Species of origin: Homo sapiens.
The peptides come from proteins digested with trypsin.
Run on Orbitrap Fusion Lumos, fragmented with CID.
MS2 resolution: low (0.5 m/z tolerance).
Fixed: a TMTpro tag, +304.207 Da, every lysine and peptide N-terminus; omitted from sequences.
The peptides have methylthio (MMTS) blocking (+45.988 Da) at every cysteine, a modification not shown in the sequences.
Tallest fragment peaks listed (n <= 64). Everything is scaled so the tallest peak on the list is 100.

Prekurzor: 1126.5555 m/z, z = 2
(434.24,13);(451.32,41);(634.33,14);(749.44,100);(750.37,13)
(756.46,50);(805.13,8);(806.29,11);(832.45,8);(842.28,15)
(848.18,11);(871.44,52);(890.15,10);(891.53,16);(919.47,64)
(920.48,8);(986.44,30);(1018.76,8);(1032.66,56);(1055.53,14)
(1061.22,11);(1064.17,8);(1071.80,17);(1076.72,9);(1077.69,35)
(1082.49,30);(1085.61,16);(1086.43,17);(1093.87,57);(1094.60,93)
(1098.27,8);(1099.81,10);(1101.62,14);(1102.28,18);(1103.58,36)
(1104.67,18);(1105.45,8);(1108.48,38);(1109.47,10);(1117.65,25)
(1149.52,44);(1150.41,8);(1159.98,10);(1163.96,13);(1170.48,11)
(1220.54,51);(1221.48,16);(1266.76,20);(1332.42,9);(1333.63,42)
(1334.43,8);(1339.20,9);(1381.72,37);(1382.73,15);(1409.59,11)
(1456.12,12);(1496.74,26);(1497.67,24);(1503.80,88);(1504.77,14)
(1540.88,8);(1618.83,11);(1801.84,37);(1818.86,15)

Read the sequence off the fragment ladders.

Precursor neutral mass is 2251.096 Da (m/z 1126.5555, charge state 2+).

y ladder, read from the C-terminal end, beginning with water plus a proton (19.018):
y1 451.32: +432.30 = K(+304.21)
y? 756.46: +305.14 = possibly C(+45.99) + R (order not shown)
y? 871.44: +114.98 = D
y? 986.44: +115.00 = D
y? 1149.52: +163.08 = Y
y? 1220.54: +71.02 = A
y? 1333.63: +113.09 = L/I
y? 1503.80: +170.17 = possibly A + V, or G + L/I (order not shown)
y? 1618.83: +115.03 = D
y? 1818.86: +200.03 = possibly A + E, or L/I + S, or T + V (order not shown)
Between the last y ion and the whole peptide (MH+): 433.24 = E with the terminal +304.21

b series (read from the N-terminus; start 1.007, a proton):
b1 434.24: +433.23 = E with the terminal +304.21
b3 634.33: +200.09 = possibly A + E, or L/I + S, or T + V (order not shown)
b4 749.44: +115.11 = D
b5 806.29: +56.85 = G
b6 919.47: +113.18 = L/I
b7 1032.66: +113.19 = L/I
b8 1103.58: +70.92 = A
b9 1266.76: +163.18 = Y
b10 1381.72: +114.96 = D
b11 1496.74: +115.02 = D
b? 1801.84: +305.10 = possibly C(+45.99) + R (order not shown)
Going from the last b ion to the whole peptide (MH+ minus water): 432.25 = K(+304.21)

Putting the steps together: E[gap 200.09]DGLLAYDD[gap 305.10]K. This is not a full sequence. L is written for L/I.

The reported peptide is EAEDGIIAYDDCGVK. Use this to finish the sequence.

AE accounts for the 200.09 gap (calc. 200.080).
C(+45.99)GV accounts for the 305.10 gap (calc. 305.087).
The whole peptide comes to 2251.100 Da, against 2251.096 measured.

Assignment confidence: 0.99
Peak labels: 749.44 is b4, 1503.80 is y11, 919.47 is b6, 1032.66 is b7, 871.44 is y5, 1220.54 is y8, 756.46 is y4, 1149.52 is y7, 1333.63 is y9, 451.32 is y1, 1381.72 is b10, 1801.84 is b14, 1103.58 is b8, 986.44 is y6, 1496.74 is b11, 1117.65 is precursor-H2O²⁺, 1497.67 is b11 iso1, 1266.76 is b9, 1104.67 is b8 iso1, 1221.48 is y8 iso1, 891.53 is a6, 1085.61 is b8-H2O, 1818.86 is y14, 1382.73 is b10 iso1, 634.33 is b3, 1504.77 is y11 iso1, 434.24 is b1, 750.37 is b4 iso1, 1618.83 is y12, 806.29 is b5, 1334.43 is y9 iso1, 1150.41 is y7 iso1, 920.48 is b6 iso1